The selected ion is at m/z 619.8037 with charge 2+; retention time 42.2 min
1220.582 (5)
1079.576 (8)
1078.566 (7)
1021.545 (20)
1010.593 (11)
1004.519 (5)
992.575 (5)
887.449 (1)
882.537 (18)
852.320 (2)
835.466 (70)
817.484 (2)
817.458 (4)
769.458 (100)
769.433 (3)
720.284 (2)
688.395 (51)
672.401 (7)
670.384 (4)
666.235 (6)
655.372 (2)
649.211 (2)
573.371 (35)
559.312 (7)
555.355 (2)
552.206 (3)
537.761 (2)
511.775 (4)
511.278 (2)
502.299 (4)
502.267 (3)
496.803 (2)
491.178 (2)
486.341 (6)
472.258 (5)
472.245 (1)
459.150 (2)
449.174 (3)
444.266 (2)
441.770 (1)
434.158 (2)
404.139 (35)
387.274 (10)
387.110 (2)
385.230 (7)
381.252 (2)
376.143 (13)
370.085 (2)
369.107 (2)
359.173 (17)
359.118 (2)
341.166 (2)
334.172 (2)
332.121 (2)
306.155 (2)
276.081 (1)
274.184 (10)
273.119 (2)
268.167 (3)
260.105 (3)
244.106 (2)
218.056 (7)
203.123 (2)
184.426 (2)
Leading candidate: C(cam)GWFDSVLVR
How sure: very high, 99%
Could also be: none in contention
Precursor error: +1.2 ppm
Bond coverage: 8 of 9
Organism: Caulobacter vibrioides
Precursor neutral mass: 1237.593 Da
Stretches of unproven order: V9-R10
Explained peaks: {"b2": 218.056, "GW internal": 244.106, "y2": 274.184, "a3": 376.143, "y3": 387.274, "b3": 404.139, "y4": 486.341, "y8-H2O++": 502.267, "y8++": 511.278, "y5-H2O": 555.355, "y5": 573.371, "b5": 666.235, "y6-H2O": 670.384, "y6": 688.395, "y7-H2O": 817.458, "y7": 835.466, "b7": 852.320, "y8-NH3": 1004.519, "y8": 1021.545, "y9": 1078.566, "y9 13C": 1079.576}

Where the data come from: Sample from Caulobacter vibrioides NA1000. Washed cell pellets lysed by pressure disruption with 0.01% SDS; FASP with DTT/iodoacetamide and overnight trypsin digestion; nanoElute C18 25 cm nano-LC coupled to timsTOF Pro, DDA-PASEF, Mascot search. Conditions of this sample: strain: NA1000; material: whole cells. Proteins were subjected to digestion with trypsin. The instrument in this experiment was timsTOF Pro.